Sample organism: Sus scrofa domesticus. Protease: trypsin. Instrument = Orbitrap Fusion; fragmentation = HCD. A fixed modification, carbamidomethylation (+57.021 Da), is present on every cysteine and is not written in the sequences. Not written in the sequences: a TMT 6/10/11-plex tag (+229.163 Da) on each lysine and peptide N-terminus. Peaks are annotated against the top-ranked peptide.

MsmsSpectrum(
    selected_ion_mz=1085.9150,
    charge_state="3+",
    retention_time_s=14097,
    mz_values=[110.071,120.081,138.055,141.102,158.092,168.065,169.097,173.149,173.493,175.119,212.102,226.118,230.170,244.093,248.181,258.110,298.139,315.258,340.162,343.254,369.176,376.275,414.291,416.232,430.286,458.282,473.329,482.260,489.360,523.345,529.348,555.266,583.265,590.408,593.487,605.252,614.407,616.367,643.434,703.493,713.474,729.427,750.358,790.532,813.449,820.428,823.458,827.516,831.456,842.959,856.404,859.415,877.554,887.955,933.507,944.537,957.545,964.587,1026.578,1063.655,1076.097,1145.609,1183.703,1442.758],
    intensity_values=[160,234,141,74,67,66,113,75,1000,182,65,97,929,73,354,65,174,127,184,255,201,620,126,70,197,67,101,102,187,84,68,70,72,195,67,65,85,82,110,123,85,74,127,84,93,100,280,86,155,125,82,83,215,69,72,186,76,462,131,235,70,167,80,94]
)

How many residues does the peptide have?
The peptide has 28 residues.

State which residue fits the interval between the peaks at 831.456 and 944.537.
The gap is 113.081, which matches leucine or isoleucine (L/I), residue mass 113.084.

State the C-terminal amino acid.
Lysine (K).

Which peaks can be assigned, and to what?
{"376.275": "y1 +K", "489.360": "y2 +L", "590.408": "y3 +T", "703.493": "y4 +L", "877.554": "y6 +SS", "964.587": "y7 +S", "1063.655": "y8 +V", "823.458": "y14^2+", "343.254": "b1 +L", "430.286": "b2 +S", "616.367": "b3 +W", "831.456": "b5 +SQ", "944.537": "b6 +L", "1145.609": "b9 +GGS", "1442.758": "b12 +PAE", "813.449": "b5-H2O", "315.258": "a1", "212.102": "internal PGG", "226.118": "internal APG", "298.139": "internal PAE", "340.162": "internal PGGQ", "369.176": "internal AEPA", "583.265": "internal PGGQGW", "230.170": "cleaved tag"}

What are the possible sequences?
1) LSWSQLGGSPAEPAPGGQGWVSSSLTLK: firm

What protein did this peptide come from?
Basal cell adhesion molecule (BCAM, I3L9I6), residues 485 to 512 (shared; other genes: 3).